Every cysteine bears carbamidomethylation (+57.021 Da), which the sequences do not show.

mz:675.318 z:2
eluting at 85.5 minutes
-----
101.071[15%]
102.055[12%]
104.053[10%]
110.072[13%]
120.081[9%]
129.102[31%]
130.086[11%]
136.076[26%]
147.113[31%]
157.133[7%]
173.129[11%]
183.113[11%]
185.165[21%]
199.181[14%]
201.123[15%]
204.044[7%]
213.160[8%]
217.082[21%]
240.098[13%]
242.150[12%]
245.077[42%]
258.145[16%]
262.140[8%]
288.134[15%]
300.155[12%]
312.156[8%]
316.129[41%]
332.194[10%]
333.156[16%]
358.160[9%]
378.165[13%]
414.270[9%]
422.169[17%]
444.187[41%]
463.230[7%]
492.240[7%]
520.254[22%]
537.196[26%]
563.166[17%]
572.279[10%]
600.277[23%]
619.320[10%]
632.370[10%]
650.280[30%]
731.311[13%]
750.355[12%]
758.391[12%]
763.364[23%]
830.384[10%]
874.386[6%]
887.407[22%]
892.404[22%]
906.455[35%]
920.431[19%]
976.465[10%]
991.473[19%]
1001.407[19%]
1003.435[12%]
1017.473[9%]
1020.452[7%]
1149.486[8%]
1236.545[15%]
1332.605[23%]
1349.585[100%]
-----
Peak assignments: 147.113 y_1, 262.140 y_2, 422.169 y_3, 537.196 y_4, 650.280 y_5, 763.364 y_6, 892.404 y_7, 1020.452 y_8, 1236.545 y_10, 201.123 b_2, 129.102 y_1-H2O, 130.086 y_1-NH3, 874.386 y_7-H2O, 1003.435 y_8-NH3, 183.113 b_2-H2O, 312.156 b_3-H2O, 173.129 a_2, 101.071 immonium Q, 102.055 immonium E
Peptide call: LSEQELLDCDK
Estimated confidence: 99%
Close rivals: nothing close
Modifications: only the fixed ones; Theoretical neutral mass: 1348.6180 Da; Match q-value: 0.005; From protein: Cathepsin F (Ctsf, Q499S6); Organism: Rattus norvegicus; Measured neutral mass: 1348.621 Da; Peptide ends: one end was not made by the enzyme; Residues whose order the peaks leave open: none

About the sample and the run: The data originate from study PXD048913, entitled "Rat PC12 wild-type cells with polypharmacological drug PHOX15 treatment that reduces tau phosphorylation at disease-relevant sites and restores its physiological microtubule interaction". Organism: Rattus norvegicus. Peptides were generated by digestion with trypsin. Instrument | Q Exactive.